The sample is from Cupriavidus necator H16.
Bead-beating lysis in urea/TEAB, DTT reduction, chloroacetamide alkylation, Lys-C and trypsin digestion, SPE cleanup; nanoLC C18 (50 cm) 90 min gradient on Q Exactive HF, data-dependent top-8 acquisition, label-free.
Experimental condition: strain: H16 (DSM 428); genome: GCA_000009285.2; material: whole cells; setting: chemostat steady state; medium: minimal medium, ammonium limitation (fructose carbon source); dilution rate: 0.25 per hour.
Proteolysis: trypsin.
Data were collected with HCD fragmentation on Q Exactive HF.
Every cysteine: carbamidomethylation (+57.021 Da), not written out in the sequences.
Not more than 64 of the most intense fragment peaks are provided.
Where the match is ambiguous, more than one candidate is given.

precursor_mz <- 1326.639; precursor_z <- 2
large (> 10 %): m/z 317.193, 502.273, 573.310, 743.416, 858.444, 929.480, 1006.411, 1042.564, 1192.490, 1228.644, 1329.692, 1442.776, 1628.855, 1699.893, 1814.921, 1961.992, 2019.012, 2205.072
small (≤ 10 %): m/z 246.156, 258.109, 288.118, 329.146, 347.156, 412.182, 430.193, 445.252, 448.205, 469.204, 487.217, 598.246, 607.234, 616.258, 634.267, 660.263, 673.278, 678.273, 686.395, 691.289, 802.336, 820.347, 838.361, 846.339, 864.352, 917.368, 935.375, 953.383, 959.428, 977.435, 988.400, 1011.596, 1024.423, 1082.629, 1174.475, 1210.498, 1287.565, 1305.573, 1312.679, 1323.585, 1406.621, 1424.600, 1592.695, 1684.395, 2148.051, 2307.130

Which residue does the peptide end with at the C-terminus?
The residue is arginine (R).

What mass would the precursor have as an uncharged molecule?
Evaluating 2 × (m/z − 1.00728) gives 2651.263 Da.

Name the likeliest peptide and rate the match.
TSSATGEGFDAWLTWIADGLAGQAAR
Confidence in the match: near certain

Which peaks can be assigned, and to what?
246.156  y2
258.109  b3-H2O
288.118  TGE internal
317.193  y3
329.146  b4-H2O
347.156  b4
430.193  b5-H2O
445.252  y4
448.205  b5
487.217  b6-H2O
502.273  y5
573.310  y6
616.258  b7-H2O
634.267  b7
673.278  b8-H2O
686.395  y7
691.289  b8
743.416  y8
820.347  b9-H2O
838.361  b9
858.444  y9
929.480  y10
935.375  b10-H2O
953.383  b10
1006.411  b11-H2O
1024.423  b11
1042.564  y11
1192.490  b12-H2O
1210.498  b12
1228.644  y12
1305.573  b13-H2O
1323.585  b13
1329.692  y13
1406.621  b14-H2O
1442.776  y14
1592.695  b15-H2O
1628.855  y15
1699.893  y16
1814.921  y17
1961.992  y18
2019.012  y19
2148.051  y20
2205.072  y21

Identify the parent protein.
Hydrogenase maturation factor HypB (hypB2, Q7WXM8), residues 271 to 296.

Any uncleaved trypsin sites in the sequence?
None.

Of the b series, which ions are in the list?
b4, b5, b7, b8, b9, b10, b11, b12 and b13.